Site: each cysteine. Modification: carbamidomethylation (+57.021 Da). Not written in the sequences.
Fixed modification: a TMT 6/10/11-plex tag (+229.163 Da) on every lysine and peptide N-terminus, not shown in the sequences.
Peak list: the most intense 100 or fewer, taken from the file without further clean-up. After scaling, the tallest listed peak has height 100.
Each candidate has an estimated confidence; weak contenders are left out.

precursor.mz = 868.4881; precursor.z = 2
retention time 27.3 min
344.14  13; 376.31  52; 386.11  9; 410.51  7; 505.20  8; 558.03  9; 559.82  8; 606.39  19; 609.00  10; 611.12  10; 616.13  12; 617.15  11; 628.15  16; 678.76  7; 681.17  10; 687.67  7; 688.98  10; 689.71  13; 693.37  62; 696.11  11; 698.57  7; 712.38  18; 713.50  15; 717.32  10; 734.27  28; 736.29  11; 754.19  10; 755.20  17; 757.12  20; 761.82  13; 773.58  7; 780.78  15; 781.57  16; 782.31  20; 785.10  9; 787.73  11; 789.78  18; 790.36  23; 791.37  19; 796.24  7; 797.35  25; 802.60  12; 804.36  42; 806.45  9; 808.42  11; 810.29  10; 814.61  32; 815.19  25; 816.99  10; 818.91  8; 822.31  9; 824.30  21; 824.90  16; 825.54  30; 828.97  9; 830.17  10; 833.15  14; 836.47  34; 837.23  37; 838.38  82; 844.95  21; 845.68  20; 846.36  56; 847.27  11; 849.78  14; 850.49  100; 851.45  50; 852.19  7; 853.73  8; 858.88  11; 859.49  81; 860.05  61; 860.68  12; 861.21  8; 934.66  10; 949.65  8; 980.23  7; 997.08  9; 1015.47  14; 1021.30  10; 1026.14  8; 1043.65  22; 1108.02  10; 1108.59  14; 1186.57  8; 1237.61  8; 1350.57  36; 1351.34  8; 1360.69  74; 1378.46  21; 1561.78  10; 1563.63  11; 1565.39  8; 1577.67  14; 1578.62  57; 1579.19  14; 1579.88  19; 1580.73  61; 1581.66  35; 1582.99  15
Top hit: RNQSSQISTEK
Estimated confidence: 0.99
Mods: only the fixed ones; Calculated mass: 1734.9630 Da; Error: -0.8 ppm; Bonds covered: 8 of 10; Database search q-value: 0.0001; From protein: Rho-associated protein kinase 2 (Rock2, P70336)
Peak assignments: 376.31 = y(1) | 386.11 = b(1) | 505.20 = y(2) | 606.39 = y(3) | 693.37 = y(4) | 806.45 = y(5) | 859.49 = precursor-H2O(2+) | 934.66 = y(6) | 1043.65 = b(7) | 1108.59 = y(8) | 1350.57 = y(10) | 1360.69 = b(10)

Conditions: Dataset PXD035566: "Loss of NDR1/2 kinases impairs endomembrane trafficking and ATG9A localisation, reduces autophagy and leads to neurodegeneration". organism=Mus musculus. The sample: strain: C57BL/6J background; material: hippocampus; time: postnatal day 20; extract: total proteome (phospho-enrichment flow-through), high-pH reversed-phase fraction; tmt mix: 5 control and 5 Ndr1/2 double knockout hippocampi; fraction: high-pH fraction 4. Proteins were digested with trypsin. How were the spectra acquired? On Orbitrap Eclipse, using CID. MS2 resolution: low (0.5 m/z tolerance).